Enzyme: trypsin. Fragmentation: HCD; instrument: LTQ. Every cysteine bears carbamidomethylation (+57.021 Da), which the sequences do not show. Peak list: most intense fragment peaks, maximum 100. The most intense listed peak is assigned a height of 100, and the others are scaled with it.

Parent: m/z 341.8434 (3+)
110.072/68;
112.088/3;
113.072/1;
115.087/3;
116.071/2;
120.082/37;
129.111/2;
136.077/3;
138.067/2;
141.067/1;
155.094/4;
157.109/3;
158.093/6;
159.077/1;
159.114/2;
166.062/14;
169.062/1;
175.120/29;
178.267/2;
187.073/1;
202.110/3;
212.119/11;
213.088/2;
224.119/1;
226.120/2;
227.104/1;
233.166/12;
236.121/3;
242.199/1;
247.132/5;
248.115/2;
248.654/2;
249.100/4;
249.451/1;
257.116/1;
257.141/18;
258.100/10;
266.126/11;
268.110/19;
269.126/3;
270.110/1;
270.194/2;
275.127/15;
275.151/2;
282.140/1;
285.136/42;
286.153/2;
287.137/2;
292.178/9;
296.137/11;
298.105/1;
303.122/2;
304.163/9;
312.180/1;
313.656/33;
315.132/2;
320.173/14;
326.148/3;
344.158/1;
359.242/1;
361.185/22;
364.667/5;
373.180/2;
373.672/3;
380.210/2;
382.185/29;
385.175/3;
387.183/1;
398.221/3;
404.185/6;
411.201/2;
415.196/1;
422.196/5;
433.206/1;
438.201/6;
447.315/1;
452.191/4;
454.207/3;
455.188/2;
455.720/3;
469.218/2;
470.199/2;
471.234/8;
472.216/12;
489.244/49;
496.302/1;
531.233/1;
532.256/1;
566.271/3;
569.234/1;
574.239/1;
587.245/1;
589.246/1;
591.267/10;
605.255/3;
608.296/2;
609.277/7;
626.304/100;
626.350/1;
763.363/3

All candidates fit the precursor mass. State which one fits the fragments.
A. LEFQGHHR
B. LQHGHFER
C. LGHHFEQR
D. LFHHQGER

D, sequence LFHHQGER. Matches (b and y ions) = 3 for A, 4 for B, 2 for C and 10 for D.

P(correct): 99%
Fragment ions: {"y1+": 175.12, "y2+": 304.16, "y3+": 361.19, "y4+": 489.24, "y5+": 626.30, "y5++": 313.66, "y6+": 763.36, "y6++": 382.19, "y7++": 455.72, "b3+": 398.22, "y1-H2O+": 157.11, "y1-NH3+": 158.09, "y2-H2O+": 286.15, "y2-NH3+": 287.14, "y3-NH3+": 344.16, "y4-H2O+": 471.23, "y4-NH3+": 472.22, "y4-H2O++": 236.12, "y5-H2O+": 608.30, "y5-NH3+": 609.28, "y6-H2O++": 373.18, "y6-NH3++": 373.67, "b3-H2O+": 380.21, "a2+": 233.17, "internal-GE-CO": 159.08, "internal-GE-H2O": 169.06, "internal-GE": 187.07, "internal-HH-CO": 247.13, "internal-FH-CO": 257.14, "internal-HQ": 266.13, "internal-HH": 275.13, "internal-FH": 285.14, "internal-QGE": 315.13, "internal-FHH": 422.20, "internal-HQGE": 452.19, "imm H": 110.07, "imm R-NH3": 112.09, "imm F": 120.08}